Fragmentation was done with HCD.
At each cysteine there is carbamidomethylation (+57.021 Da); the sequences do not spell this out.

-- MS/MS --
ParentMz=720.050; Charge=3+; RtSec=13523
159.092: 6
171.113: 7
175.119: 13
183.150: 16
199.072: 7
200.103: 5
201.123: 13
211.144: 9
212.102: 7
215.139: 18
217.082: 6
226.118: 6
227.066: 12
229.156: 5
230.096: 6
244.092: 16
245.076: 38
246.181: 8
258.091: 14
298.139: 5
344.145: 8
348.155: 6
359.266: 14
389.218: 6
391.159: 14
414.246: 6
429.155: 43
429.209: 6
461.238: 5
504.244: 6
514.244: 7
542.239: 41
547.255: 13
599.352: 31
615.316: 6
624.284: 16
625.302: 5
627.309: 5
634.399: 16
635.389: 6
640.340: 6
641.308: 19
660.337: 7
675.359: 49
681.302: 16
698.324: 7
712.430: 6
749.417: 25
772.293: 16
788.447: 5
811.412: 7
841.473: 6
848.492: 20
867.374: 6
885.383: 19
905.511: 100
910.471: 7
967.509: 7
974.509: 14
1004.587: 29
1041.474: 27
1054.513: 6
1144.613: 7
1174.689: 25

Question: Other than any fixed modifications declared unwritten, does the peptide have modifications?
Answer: Negative.

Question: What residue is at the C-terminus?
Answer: The residue is lysine (K).

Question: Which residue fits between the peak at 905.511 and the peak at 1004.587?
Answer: The gap equals 99.076 and corresponds to valine (V), which has a residue mass of 99.068.

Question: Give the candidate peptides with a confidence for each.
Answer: EDVPCGNIVGLVGVDQFLVK
Assignment confidence: very strong
Other contenders: -

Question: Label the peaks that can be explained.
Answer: 905.51: y8, 429.16: int. PCGN, 542.24: int. PCGNI, 245.08: b2, 1004.59: y9, 1041.47: b10, 1174.69: y11, 749.42: y6, 848.49: y7, 641.31: int. PCGNIV, 885.38: b8, 244.09: int. DQ, 772.29: b7, 634.40: y5, 359.27: y3, 391.16: int. DQF, 258.09: int. PC, 227.07: b2-H2O, 246.18: y2, 344.15: b3, 171.11: int. GL, 389.22: int. QFL, 867.37: b8-H2O, 217.08: a2, 504.24: int. DQFL, 230.10: int. PC-CO, 229.16: y2-NH3

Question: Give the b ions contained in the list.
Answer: b2, b3, b7, b8 and b10.

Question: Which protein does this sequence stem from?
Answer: Elongation factor 2 (EEF2, P13639), residues 462 to 481.

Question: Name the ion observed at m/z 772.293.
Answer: The signal at m/z 772.293 corresponds to b7, namely the first 7 residues (EDVPCGN), charge 1+.

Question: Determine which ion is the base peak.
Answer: m/z 905.511 corresponds to y8, i.e. the last 8 residues (GVDQFLVK), charge 1+.